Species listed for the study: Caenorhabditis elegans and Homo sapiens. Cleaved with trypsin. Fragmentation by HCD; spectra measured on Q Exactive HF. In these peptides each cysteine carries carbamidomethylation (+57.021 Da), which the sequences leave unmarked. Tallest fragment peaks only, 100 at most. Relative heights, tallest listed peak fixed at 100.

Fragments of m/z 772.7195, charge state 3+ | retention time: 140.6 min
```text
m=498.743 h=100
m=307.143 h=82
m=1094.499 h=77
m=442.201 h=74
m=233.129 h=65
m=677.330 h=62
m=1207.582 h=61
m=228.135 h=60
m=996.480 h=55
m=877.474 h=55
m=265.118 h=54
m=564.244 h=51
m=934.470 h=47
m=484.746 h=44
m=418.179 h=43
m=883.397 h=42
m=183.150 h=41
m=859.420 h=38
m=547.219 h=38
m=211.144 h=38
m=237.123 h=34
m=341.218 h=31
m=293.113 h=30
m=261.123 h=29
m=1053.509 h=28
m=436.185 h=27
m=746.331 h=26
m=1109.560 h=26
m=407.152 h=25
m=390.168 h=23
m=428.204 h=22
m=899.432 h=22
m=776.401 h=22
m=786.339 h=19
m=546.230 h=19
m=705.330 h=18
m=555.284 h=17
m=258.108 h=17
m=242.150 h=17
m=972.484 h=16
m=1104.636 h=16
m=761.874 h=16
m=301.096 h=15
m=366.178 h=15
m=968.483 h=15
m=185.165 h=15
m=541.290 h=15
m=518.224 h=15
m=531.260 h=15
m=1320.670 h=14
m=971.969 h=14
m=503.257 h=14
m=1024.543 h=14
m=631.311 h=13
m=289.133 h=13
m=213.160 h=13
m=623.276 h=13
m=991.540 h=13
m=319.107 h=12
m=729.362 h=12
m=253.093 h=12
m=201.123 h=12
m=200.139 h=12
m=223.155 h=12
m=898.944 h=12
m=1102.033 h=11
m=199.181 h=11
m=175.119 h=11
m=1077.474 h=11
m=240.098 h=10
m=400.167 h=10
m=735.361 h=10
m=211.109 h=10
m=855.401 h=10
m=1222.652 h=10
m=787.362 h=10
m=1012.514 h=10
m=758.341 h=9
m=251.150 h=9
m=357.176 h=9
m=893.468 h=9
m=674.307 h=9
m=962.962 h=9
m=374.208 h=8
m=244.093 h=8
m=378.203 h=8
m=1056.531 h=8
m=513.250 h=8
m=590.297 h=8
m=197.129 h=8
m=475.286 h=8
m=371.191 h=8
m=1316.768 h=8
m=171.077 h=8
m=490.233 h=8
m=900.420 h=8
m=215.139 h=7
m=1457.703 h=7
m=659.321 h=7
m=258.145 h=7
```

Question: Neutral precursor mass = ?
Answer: 2315.137 Da = 3 × (m/z − 1.00728).

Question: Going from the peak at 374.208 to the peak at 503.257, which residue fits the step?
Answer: The spacing of 129.049 matches glutamate (E), whose residue mass is 129.043.

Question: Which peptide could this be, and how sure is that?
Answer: {"LPYEQLDHIICGTVIQECK": "99%"}

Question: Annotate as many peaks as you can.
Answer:
a2: 183.150
internal VI-CO: 185.165
internal TV: 201.123
b2: 211.144
internal VI: 213.160
internal HI-CO: 223.155
internal PY-CO: 233.129
internal EQ-H2O: 240.098
internal QL: 242.150
internal HI: 251.150
internal DH: 253.093
internal EQ: 258.108
internal GTV: 258.145
internal PY: 261.123
internal YE-CO: 265.118
y2-H2O: 289.133
internal YE: 293.113
internal CGT-H2O: 301.096
y2: 307.143
internal CGT: 319.107
internal VIQ: 341.218
internal QLD: 357.176
internal LDH: 366.178
internal EQL: 371.191
b3: 374.208
internal PYE: 390.168
y3-H2O: 418.179
y3: 436.185
b8-NH3 2+: 490.233
b8 2+: 498.743
b4: 503.257
internal PYEQ: 518.224
y4-H2O: 546.230
y4-NH3: 547.219
b9 2+: 555.284
y4: 564.244
b5: 631.311
y5-H2O: 659.321
y5: 677.330
y12 2+: 729.362
b13-H2O 2+: 761.874
y6: 776.401
b7: 859.420
y15-NH3 2+: 898.944
y8: 934.470
y16-H2O 2+: 962.962
a8: 968.483
y16 2+: 971.969
b8: 996.480
y17 2+: 1053.509
y9-NH3: 1077.474
y9: 1094.499
y18 2+: 1102.033
b9: 1109.560
y10: 1207.582
b10: 1222.652
y11: 1320.670

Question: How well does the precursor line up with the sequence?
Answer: The expected m/z is 772.7169, making the error +3.3 ppm.

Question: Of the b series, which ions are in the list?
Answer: b2, b3, b4, b5, b7, b8, b9 and b10.

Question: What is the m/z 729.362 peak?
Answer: That peak, m/z 729.362, is y12 2+: the last 12 residues (HIICGTVIQECK), charge 2+.

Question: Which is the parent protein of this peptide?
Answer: Probable 3-ketoacyl-CoA thiolase (hadb-1, P34255, Caenorhabditis elegans), residues 65 to 83.